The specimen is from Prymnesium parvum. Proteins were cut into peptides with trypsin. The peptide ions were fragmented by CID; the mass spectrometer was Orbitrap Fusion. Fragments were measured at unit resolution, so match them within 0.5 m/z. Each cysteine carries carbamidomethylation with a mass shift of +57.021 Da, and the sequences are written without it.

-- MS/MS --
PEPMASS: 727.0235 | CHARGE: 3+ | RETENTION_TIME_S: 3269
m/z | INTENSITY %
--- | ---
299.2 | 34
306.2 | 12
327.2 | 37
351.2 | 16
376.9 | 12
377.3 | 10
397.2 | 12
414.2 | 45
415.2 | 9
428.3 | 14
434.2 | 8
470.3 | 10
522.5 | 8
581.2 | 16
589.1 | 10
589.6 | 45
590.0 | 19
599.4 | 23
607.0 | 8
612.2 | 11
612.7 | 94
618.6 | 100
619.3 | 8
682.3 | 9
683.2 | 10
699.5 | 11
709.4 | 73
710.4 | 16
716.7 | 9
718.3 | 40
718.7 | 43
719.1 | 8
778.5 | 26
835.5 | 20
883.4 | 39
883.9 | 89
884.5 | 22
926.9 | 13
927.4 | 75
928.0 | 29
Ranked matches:
1. YYSPGGPTGLAPHGAAGQPPQR (confidence 60%)
Measured neutral mass: 2178.049 Da
Peak assignments: 618.6 [y_20 3+] | 883.9 [y_19 2+] | 927.4 [y_20 2+] | 414.2 [b_3] | 589.6 [y_19 3+] | 327.2 [b_2] | 299.2 [a_2] | 581.2 [b_12 2+] | 377.3 [y_7 2+] | 415.2 [b_3 isotope] | 682.3 [y_6] | 434.2 [y_13 3+]